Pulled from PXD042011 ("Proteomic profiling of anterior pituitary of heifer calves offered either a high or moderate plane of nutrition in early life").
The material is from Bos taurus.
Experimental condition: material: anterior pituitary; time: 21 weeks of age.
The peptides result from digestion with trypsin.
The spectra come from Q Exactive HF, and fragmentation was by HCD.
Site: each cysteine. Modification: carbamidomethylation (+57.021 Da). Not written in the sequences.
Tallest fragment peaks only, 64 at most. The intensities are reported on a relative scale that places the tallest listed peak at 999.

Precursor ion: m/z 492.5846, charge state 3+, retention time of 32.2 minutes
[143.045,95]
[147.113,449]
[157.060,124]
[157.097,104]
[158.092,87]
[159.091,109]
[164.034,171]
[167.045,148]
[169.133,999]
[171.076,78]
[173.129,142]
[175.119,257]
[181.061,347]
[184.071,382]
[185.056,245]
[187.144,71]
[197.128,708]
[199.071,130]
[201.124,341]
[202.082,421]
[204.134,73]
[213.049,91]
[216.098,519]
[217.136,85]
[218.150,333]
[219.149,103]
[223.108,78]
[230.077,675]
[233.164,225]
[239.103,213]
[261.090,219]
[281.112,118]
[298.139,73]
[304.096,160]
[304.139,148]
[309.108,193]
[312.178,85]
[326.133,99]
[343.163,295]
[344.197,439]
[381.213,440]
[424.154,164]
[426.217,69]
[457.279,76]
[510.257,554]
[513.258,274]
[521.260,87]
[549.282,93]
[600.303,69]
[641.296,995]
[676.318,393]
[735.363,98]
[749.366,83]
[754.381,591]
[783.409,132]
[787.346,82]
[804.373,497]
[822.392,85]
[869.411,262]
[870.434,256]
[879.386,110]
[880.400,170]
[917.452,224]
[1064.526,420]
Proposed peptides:
1. SQPVFIQYSNHR: confident
PTMs: none
Calculated monoisotopic mass: 1474.7317 Da
Precursor error: +0.2 ppm
Intensity explained: 20%
Cleavages seen: 9 of 11
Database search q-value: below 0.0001
Observed mass: 1474.732 Da
Order not fixed by the main ion series: S1-Q2, P3-V4
Matched peaks:
- 216.10: b2
- 804.37: y6
- 1064.53: y8
- 676.32: y5
- 513.26: y4
- 175.12: y1
- 917.45: y7
- 783.41: b7-NH3
- 199.07: b2-NH3
- 158.09: y1-NH3
- 312.18: y2
- 787.35: y6-NH3
- 426.22: y3